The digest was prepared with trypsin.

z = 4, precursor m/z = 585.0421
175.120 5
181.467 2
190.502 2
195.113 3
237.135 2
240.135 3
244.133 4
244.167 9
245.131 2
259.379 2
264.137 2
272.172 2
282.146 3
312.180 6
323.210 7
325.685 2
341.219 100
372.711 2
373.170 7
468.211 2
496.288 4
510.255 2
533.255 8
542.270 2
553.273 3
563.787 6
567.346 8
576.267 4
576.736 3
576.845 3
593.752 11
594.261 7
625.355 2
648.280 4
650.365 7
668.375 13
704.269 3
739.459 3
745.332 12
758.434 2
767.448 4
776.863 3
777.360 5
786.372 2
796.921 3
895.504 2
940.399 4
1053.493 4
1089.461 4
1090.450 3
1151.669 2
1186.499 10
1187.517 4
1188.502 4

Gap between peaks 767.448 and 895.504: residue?
Taking the difference yields 128.056, in agreement with glutamine (Q), residue mass 128.059.

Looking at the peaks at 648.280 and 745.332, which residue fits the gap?
Here the gap is 97.052, a match for proline (P) with its residue mass of 97.053.

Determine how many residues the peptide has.
A total of 20 residues.

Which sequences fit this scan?
- RPLEATVQQKPPSC[+57.0215]PDC[+57.0215]TPR 0.99

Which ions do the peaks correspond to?
175.120 y1; 237.135 b2-NH3; 240.135 b4-NH3++; 264.137 PPS-H2O internal; 272.172 y2; 282.146 PPS internal; 323.210 KPP internal; 325.685 b6-H2O++; 373.170 y6++; 496.288 b4; 533.255 y4; 593.752 y10++; 648.280 y5; 650.365 b6-H2O; 668.375 b6; 745.332 y6; 767.448 b7; 776.863 y13-H2O++; 777.360 y13-NH3++; 796.921 b14++; 895.504 b8; 1089.461 y9; 1151.669 b10; 1186.499 y10

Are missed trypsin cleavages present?
Count: 0.